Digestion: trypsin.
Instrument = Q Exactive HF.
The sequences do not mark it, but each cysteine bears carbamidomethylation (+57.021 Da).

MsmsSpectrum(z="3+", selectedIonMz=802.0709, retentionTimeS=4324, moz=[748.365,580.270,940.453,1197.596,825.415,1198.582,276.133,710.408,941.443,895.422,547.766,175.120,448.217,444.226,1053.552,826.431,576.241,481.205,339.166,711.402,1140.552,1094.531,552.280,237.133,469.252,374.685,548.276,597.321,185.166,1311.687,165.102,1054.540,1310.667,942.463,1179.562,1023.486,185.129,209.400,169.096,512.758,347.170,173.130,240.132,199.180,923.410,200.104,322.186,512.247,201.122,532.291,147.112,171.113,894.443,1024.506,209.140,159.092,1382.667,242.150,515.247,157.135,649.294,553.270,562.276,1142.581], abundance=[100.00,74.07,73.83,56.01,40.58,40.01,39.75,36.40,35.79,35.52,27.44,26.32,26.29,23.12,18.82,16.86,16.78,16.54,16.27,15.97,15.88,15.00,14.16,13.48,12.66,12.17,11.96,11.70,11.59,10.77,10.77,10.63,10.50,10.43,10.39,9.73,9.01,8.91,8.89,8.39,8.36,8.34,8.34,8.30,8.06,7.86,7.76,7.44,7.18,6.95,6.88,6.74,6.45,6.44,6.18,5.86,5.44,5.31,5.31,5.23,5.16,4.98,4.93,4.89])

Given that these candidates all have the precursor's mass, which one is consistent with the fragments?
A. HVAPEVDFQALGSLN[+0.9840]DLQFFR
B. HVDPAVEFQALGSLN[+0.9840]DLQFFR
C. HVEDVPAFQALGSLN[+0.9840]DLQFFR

Answer: C

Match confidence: 99%
Fragment ions:
175.120	y1
322.186	y2
469.252	y3
597.321	y4
710.408	y5
825.415	y6
940.453	y7
1053.552	y8
1140.552	y9
1197.596	y10
1310.667	y11
237.133	b2
481.205	b4
580.270	b5
339.166	b6^2+
748.365	b7
374.685	b7^2+
895.422	b8
448.217	b8^2+
1023.486	b9
512.247	b9^2+
1094.531	b10
547.766	b10^2+
923.410	y7-17
562.276	y9-17^2+
1179.562	y10-18
209.140	a2
552.280	a5
157.135	AL-28 internal
169.096	PA internal
171.113	LG internal
173.130	SL-28 internal
185.129	AL internal
200.104	QA internal
201.122	SL internal
242.150	LQ internal
276.133	FQ internal
347.170	AFQ internal
444.226	PAFQ internal